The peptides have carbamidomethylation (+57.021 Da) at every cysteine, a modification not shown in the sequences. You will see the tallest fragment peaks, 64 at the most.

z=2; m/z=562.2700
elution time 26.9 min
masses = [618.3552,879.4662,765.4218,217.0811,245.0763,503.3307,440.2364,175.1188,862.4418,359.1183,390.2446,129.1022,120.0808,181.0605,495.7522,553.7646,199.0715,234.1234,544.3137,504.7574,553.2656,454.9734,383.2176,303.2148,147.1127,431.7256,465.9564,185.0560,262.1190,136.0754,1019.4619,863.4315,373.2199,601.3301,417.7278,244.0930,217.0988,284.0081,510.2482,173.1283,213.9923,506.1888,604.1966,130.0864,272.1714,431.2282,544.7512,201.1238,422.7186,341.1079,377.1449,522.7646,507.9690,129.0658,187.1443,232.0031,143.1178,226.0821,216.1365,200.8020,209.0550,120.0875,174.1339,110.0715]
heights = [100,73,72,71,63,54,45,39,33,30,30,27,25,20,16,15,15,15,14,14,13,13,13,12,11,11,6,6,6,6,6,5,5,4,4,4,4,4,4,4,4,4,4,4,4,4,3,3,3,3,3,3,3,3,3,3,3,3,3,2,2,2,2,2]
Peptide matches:
#1 DENFDLSKR: 99%
Modifications: none
Formula: C47H74N14O18
Calculated mass: 1122.5306 Da
Precursor error: -4.5 ppm
Matched intensity: 80%
Taxon: Homo sapiens
Observed mass: 1122.525 Da
Stretches of unproven order: none
Identified fragments: 120.0808 imm F; 173.1283 internal-LS-CO; 175.1188 y1; 201.1238 internal-LS; 217.0811 a2; 226.0821 internal-EN-H2O; 234.1234 internal-NF-CO; 244.0930 internal-EN; 245.0763 b2; 262.1190 internal-NF; 303.2148 y2; 341.1079 b3-H2O; 359.1183 b3; 373.2199 y3-NH3; 377.1449 internal-NFD; 383.2176 y6(2+); 390.2446 y3; 431.2282 y7-H2O(2+); 431.7256 y7-NH3(2+); 440.2364 y7(2+); 495.7522 y8-H2O(2+); 503.3307 y4; 504.7574 y8(2+); 506.1888 b4; 553.2656 parent-H2O(2+); 553.7646 parent-NH3(2+); 601.3301 y5-NH3; 618.3552 y5; 765.4218 y6; 862.4418 y7-NH3; 879.4662 y7

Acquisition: The sample is from Homo sapiens. Method used for fragmentation: HCD.